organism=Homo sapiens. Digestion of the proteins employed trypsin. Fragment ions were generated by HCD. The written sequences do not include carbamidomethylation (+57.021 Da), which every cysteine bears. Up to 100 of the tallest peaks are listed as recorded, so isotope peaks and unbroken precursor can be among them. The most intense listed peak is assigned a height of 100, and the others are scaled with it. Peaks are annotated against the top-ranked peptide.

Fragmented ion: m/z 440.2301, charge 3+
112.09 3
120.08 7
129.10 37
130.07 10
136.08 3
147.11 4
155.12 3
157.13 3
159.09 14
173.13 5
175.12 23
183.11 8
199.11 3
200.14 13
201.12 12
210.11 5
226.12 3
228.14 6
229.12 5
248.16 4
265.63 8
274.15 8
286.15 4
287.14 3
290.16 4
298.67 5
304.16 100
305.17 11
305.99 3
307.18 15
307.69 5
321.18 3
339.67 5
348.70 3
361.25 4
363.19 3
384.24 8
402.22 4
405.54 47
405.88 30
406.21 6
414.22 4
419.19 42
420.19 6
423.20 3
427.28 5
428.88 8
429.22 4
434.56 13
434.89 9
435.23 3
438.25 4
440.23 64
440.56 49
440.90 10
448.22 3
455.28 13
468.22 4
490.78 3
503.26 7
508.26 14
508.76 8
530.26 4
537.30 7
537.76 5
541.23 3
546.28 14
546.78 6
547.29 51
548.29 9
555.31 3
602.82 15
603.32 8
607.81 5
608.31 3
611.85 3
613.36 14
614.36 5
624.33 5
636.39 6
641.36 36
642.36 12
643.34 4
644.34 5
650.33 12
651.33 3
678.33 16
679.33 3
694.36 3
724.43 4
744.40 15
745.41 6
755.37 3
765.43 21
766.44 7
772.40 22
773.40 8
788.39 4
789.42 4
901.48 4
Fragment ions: 175.12 = y1 | 304.16 = y2 | 419.19 = y3 | 547.29 = y4 | 274.15 = y4(2+) | 678.33 = y5 | 339.67 = y5(2+) | 468.22 = y7(2+) | 546.28 = y8(2+) | 602.82 = y9(2+) | 402.22 = y9(3+) | 228.14 = b2 | 384.24 = b3 | 455.28 = b4 | 641.36 = b5 | 321.18 = b5(2+) | 772.40 = b6 | 508.26 = b8(2+) | 286.15 = y2-H2O | 287.14 = y2-NH3 | 530.26 = y4-NH3 | 265.63 = y4-NH3(2+) | 537.76 = y8-NH3(2+) | 438.25 = b4-NH3 | 624.33 = b5-NH3 | 755.37 = b6-NH3 | 200.14 = a2 | 427.28 = a4 | 613.36 = a5 | 744.40 = a6 | 434.56 = parent-NH3(3+) | 440.23 = parent(3+) | 112.09 = immonium R-NH3 | 159.09 = immonium W | 305.17 = y2+i | 420.19 = y3+i | 434.89 = parent-NH3(3+)+i | 435.23 = parent-NH3(3+)+2i | 440.56 = parent(3+)+i | 440.90 = parent(3+)+2i | 508.76 = b8(2+)+i | 546.78 = y8(2+)+i | 548.29 = y4+i | 603.32 = y9(2+)+i | 614.36 = a5+i | 642.36 = b5+i | 679.33 = y5+i | 745.41 = a6+i | 773.40 = b6+i
Interpretation: NLRAWMKDER (99%)
PTMs: none
Bond coverage: 9 of 9
Stretches of unproven order: none